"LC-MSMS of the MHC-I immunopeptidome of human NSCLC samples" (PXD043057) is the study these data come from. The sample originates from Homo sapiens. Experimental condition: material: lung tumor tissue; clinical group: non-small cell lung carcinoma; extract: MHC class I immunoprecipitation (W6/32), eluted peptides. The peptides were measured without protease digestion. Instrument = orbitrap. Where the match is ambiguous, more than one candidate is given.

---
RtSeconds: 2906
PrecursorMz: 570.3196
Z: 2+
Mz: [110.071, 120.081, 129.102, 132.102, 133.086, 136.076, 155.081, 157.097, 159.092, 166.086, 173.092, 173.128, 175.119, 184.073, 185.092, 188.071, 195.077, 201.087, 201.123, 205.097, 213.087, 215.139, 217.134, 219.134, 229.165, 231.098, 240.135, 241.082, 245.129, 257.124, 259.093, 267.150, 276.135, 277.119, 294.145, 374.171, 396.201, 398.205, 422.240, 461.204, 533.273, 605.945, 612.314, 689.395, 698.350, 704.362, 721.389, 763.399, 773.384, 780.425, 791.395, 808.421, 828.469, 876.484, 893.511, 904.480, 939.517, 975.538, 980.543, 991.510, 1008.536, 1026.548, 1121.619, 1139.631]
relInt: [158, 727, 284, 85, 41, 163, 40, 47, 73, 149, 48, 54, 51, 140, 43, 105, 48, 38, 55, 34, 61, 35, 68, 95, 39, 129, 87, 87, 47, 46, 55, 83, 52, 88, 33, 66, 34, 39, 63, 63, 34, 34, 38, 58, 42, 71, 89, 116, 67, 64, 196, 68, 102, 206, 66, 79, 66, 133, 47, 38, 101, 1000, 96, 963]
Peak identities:
mz,ion
132.10,y1
219.13,y2
689.40,y6
721.39,b5
808.42,b6
1008.54,b8
201.12,y2-H2O
828.47,y7-NH3
975.54,y8-NH3
704.36,b5-NH3
791.40,b6-NH3
396.20,b6-NH3(2+)
904.48,b7-NH3
991.51,b8-NH3
267.15,a2
780.43,a6
980.54,a8
1139.63,precursor
120.08,immonium F
First choice: FFRNRSISL
Conf.: high, 99%
Mods: none | Monoisotopic mass: 1138.6247 Da | Precursor error: -0.1 ppm | Backbone bonds with an ion: 5 of 8 | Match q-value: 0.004 | Organism: Homo sapiens | Neutral mass: 1138.625 Da